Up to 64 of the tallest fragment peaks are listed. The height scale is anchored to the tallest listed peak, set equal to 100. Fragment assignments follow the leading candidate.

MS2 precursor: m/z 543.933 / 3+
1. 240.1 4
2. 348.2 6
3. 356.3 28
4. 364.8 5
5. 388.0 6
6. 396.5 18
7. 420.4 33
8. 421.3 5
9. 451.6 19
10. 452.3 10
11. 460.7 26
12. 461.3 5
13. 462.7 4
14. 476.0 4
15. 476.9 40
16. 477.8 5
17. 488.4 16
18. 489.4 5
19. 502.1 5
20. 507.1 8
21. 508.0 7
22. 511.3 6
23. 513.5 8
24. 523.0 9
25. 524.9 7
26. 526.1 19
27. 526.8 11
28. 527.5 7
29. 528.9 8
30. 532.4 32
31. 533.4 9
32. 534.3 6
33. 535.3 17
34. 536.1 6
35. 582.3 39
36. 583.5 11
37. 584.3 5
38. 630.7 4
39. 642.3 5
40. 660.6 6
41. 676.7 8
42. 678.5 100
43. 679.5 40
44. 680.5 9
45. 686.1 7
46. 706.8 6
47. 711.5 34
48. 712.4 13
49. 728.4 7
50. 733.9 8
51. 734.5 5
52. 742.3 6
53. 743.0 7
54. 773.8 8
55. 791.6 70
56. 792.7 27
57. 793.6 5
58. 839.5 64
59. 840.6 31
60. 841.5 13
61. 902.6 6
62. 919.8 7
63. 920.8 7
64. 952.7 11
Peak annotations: b3+ 348.2 | b6++ or y3-NH3+ 356.3 | y6++ 396.5 | b7++ 420.4 | y7-H2O++ 451.6 | y7++ 460.7 | b8++ 476.9 | y4+ 488.4 | y4+ isotope 489.4 | b4+ 511.3 | y8++ 524.9 | b5+ 582.3 | b5+ isotope 583.5 | y5+ 678.5 | y5+ isotope 679.5 | b11++ 686.1 | b6+ 711.5 | b6+ isotope 712.4 | y6+ 791.6 | y6+ isotope 792.7 | b7+ 839.5 | b7+ isotope 840.6 | y7-NH3+ 902.6 | y7+ 919.8
Proposed peptide: M[Oxidation]AEYAEQLW[Trp->Kynurenin]DLLK 90%
Formula: C73H112N16O24S
Bond coverage: 8 of 12
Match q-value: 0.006
Observed mass: 1628.777 Da
Stretches of unproven order: M1-E3, D10-L11, L12-K13

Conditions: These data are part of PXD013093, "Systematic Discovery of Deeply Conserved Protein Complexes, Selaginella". Source species: Selaginella moellendorffii. Recorded for this sample: run type: fraction series; material: green tissue; extract: native protein extract, size exclusion chromatography; fraction: SEC fraction 12. The digesting enzyme was trypsin. Instrument: Orbitrap Fusion Lumos. Expect fragment mass errors of up to 0.5 m/z.